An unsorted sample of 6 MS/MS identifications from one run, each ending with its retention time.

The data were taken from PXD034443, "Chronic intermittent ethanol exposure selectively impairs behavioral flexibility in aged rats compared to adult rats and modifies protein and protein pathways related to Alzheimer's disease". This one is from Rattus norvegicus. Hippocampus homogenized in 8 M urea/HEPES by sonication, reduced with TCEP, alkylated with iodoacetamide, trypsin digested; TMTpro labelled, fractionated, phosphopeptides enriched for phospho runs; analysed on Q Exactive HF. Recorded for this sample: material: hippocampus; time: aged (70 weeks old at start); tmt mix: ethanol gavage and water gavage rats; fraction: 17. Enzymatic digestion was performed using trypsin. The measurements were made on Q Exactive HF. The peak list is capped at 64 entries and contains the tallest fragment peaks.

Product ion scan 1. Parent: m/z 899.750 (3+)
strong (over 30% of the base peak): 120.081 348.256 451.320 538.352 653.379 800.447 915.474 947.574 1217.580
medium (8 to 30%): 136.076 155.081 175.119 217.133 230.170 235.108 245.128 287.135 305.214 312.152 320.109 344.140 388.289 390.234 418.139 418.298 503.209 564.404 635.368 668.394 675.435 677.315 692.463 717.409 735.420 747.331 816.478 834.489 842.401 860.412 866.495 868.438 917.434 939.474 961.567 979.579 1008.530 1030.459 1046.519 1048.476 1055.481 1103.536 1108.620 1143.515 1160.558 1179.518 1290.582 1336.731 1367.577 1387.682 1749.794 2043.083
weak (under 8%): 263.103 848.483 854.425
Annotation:
* 120.081 = immonium F
* 217.133 = internal-PF-CO
* 235.108 = internal-DF-CO
* 245.128 = internal-PF
* 263.103 = internal-DF
* 287.135 = b3
* 305.214 = cleaved tag
* 320.109 = internal-GMM
* 451.320 = y1
* 503.209 = b5
* 538.352 = y2
* 635.368 = y3-H2O
* 653.379 = y3
* 677.315 = internal-PFLGMM
* 747.331 = b7
* 800.447 = y4
* 842.401 = b8-H2O
* 860.412 = b8
* 915.474 = y5
* 917.434 = b9
* 1030.459 = b10-H2O
* 1046.519 = y6
* 1048.476 = b10
* 1103.536 = y7
* 1160.558 = y8
* 1179.518 = b11
* 1217.580 = y9
* 1367.577 = b13
* 1387.682 = y11
Candidates, best first:
  TGQTDPFLGMMMGLGGGMDFDSK(tmtpro) (99%)
RT (min): 102.3

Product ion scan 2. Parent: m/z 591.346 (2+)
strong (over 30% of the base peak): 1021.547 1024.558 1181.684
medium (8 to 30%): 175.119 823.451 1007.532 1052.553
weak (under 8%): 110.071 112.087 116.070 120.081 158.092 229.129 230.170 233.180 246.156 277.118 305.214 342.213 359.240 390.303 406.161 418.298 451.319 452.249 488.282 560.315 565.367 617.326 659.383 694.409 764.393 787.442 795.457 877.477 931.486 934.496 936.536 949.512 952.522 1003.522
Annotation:
* 112.087 = immonium R-NH3
* 120.081 = immonium F
* 158.092 = y1-NH3
* 175.119 = y1
* 229.129 = y2-NH3
* 246.156 = y2
* 305.214 = cleaved tag
* 342.213 = y3-NH3
* 359.240 = y3
* 390.303 = a1
* 406.161 = internal-FEE
* 418.298 = b1
* 488.282 = y4
* 565.367 = b2
* 617.326 = y5
* 694.409 = b3
* 764.393 = y6
* 795.457 = a4
* 823.451 = b4
* 936.536 = b5
* 1181.684 = parent
Candidates, best first:
  (tmtpro)-LFEELAR (99%)
RT (min): 71.8

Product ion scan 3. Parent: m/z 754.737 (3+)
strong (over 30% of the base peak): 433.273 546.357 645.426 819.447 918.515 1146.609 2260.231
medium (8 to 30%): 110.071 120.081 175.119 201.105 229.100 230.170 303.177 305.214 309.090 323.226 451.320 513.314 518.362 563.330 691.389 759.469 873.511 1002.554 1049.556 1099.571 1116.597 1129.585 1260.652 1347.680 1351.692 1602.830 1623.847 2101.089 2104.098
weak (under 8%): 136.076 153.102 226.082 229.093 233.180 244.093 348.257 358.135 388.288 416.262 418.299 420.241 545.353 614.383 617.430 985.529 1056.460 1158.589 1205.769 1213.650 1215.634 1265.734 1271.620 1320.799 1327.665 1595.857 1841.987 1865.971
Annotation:
* 120.081 = immonium F
* 175.119 = y1
* 201.105 = internal-PM-CO
* 226.082 = internal-NE-H2O
* 229.093 = internal-NN
* 229.100 = internal-PM
* 244.093 = internal-NE
* 303.177 = y2
* 305.214 = cleaved tag
* 358.135 = internal-NNE
* 416.262 = y3
* 433.273 = b1
* 518.362 = a2
* 546.357 = b2
* 563.330 = y4
* 617.430 = a3
* 645.426 = b3
* 691.389 = y5
* 759.469 = b4
* 819.447 = y6
* 873.511 = b5
* 918.515 = y7
* 985.529 = b6-NH3
* 1002.554 = b6
* 1049.556 = y8
* 1099.571 = b7-NH3
* 1116.597 = b7
* 1129.585 = y9-NH3
* 1146.609 = y9
* 1213.650 = b8
* 1260.652 = y10
* 1327.665 = b9-NH3
Candidates, best first:
  (tmtpro)-QIVNNENPMVQQFIQR (99%)
RT (min): 74.4

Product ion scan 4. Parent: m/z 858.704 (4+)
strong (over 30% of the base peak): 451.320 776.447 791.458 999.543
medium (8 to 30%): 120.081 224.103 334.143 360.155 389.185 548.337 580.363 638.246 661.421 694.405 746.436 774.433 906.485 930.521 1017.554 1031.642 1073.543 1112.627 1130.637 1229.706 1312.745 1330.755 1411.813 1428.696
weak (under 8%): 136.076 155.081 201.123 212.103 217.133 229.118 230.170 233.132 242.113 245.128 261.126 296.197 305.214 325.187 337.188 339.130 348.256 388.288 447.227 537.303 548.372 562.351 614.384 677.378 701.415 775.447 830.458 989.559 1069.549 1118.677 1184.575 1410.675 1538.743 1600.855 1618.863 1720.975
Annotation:
* 120.081 = immonium F
* 136.076 = immonium Y
* 155.081 = internal-PG
* 201.123 = internal-SI
* 212.103 = internal-PN
* 217.133 = internal-PF-CO
* 224.103 = internal-PGS-H2O
* 229.118 = internal-ID
* 233.132 = internal-M(ox)L-CO
* 242.113 = internal-PGS
* 245.128 = internal-PF
* 261.126 = internal-M(ox)L
* 305.214 = cleaved tag
* 334.143 = internal-SVM(ox)
* 360.155 = internal-PFD
* 389.185 = internal-M(ox)LQ
* 447.227 = internal-SVM(ox)L
* 451.320 = y1
* 548.337 = b3
* 562.351 = y2-H2O
* 580.363 = y2
* 638.246 = internal-PFDYD
* 661.421 = b4
* 677.378 = y3-NH3
* 694.405 = y3
* 774.433 = y4-NH3
* 776.447 = b5
* 791.458 = y4
* 906.485 = y5
* 930.521 = b7
* 989.559 = a8
* 999.543 = b8-H2O
* 1017.554 = b8
* 1069.549 = y6
* 1112.627 = b9-H2O
* 1130.637 = b9
* 1184.575 = y7
* 1229.706 = b10
* 1312.745 = b11-H2O
* 1330.755 = b11
* 1410.675 = y9-H2O
* 1411.813 = b12-H2O
* 1428.696 = y9
* 1538.743 = y10-H2O
Candidates, best first:
  (tmtpro)-SGVIDPGSIVTVSVM(ox)LQPFDYDPNEK(tmtpro) (99%)
RT (min): 99.7

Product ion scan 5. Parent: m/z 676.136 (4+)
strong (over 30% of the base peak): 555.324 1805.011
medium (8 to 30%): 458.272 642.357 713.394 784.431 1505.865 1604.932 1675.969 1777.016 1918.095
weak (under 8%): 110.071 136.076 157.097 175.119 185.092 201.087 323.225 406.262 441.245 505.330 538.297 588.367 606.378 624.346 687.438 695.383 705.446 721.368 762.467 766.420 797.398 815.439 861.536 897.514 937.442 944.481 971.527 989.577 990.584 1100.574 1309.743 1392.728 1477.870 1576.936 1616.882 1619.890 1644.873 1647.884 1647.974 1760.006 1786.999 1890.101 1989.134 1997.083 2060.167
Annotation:
* 136.076 = immonium Y
* 157.097 = internal-VG
* 175.119 = y1
* 185.092 = internal-SP
* 201.087 = internal-AE
* 406.262 = b1
* 441.245 = y4-NH3
* 458.272 = y4
* 505.330 = b2
* 538.297 = y5-NH3
* 555.324 = y5
* 588.367 = b3-H2O
* 606.378 = b3
* 624.346 = y6-H2O
* 642.357 = y6
* 687.438 = b4-H2O
* 695.383 = y7-H2O
* 705.446 = b4
* 713.394 = y7
* 762.467 = b5
* 766.420 = y8-H2O
* 784.431 = y8
* 861.536 = b6
* 897.514 = y9
* 990.584 = b7
* 1309.743 = b9
* 1477.870 = a11
* 1505.865 = b11
* 1576.936 = a12
* 1604.932 = b12
* 1647.974 = a13
* 1675.969 = b13
* 1777.016 = a14
* 1786.999 = b14-H2O
* 1805.011 = b14
* 1890.101 = a15
* 1918.095 = b15
* 1989.134 = b16
* 1997.083 = y19
* 2060.167 = b17
Candidates, best first:
  (tmtpro)-TVTVGVEYRPVVAELAASPPSVR (99%)
RT (min): 75.5

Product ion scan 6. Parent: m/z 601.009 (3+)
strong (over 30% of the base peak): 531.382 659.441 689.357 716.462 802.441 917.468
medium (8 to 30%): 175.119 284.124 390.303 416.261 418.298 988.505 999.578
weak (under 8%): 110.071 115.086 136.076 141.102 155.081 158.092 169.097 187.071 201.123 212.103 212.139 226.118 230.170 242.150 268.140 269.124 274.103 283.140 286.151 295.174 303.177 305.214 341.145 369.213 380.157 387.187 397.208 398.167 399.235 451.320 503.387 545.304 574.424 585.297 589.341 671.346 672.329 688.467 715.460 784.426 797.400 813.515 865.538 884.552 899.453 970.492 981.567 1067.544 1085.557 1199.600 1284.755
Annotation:
* 141.102 = internal-PA-CO
* 155.081 = internal-GP
* 158.092 = y1-NH3
* 169.097 = internal-PA
* 175.119 = y1
* 187.071 = internal-AD
* 201.123 = internal-LS
* 212.103 = internal-GGP
* 226.118 = internal-GPA
* 242.150 = internal-LQ
* 274.103 = internal-SGE
* 283.140 = internal-AGGP
* 284.124 = internal-PAD
* 286.151 = y2-NH3
* 303.177 = y2
* 305.214 = cleaved tag
* 341.145 = internal-GPAD
* 387.187 = internal-ADLS
* 390.303 = a1
* 397.208 = internal-PADL
* 399.235 = y3-NH3
* 416.261 = y3
* 418.298 = b1
* 503.387 = a2
* 531.382 = b2
* 545.304 = y4
* 574.424 = a3
* 585.297 = y5-NH3
* 659.441 = b4
* 671.346 = y6-H2O
* 672.329 = y6-NH3
* 688.467 = a5
* 689.357 = y6
* 716.462 = b5
* 784.426 = y7-H2O
* 802.441 = y7
* 813.515 = b6
* 884.552 = b7
* 899.453 = y8-H2O
* 917.468 = y8
* 970.492 = y9-H2O
* 981.567 = b8-H2O
* 988.505 = y9
* 999.578 = b8
* 1067.544 = y10-H2O
* 1085.557 = y10
* 1199.600 = y12
Candidates, best first:
  (tmtpro)-ILAGGPADLSGELQR (99%)
RT (min): 75.5